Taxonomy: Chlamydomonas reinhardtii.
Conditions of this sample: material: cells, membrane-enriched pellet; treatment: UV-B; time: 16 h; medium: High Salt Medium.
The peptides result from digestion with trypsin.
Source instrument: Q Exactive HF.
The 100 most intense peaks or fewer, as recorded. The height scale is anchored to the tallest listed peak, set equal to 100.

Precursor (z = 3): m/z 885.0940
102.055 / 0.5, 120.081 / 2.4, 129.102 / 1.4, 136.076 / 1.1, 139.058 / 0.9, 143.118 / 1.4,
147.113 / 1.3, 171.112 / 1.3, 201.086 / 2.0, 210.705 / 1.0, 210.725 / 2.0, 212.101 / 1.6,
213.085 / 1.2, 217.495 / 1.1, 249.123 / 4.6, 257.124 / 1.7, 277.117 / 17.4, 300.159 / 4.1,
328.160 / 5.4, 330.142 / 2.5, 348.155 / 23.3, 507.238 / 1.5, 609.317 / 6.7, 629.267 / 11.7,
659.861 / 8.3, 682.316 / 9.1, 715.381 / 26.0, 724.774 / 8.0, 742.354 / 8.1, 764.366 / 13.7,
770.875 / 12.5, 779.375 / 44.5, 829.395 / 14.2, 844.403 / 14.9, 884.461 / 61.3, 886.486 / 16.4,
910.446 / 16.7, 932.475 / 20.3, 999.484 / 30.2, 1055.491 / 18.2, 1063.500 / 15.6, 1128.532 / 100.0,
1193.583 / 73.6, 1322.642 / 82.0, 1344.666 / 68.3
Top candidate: AYHEQLSVAEITNAAFEPASM(ox)MVK 50%; or AYHEQLSVAEITNAAFEPASMM(ox)VK 40%
Too few site-determining ions to place the modification firmly.
Observed mass: 2652.260 Da
Fragment assignments, assuming the first:
ion	m/z
y(1) +K	147.113
y(6)	682.316
y(7) +P	779.375
y(9) +FE	1055.491
b(5)	629.267
b(6) +L	742.354
b(7) +S	829.395
b(9) +VA	999.484
b(10) +E	1128.532
b(14)^2+	764.366
y(1)-H2O	129.102
y(4)-NH3	507.238
y(7)-CH4SO	715.381
b(8)-H2O	910.446
internal-VA-CO	143.118
internal-VA	171.112
internal-AE	201.086
internal-FE-CO	249.123
internal-NAA	257.124
internal-FE	277.117
internal-AFE-H2O	330.142
internal-AFE	348.155
imm(E)	102.055
imm(F)	120.081
imm(Y)	136.076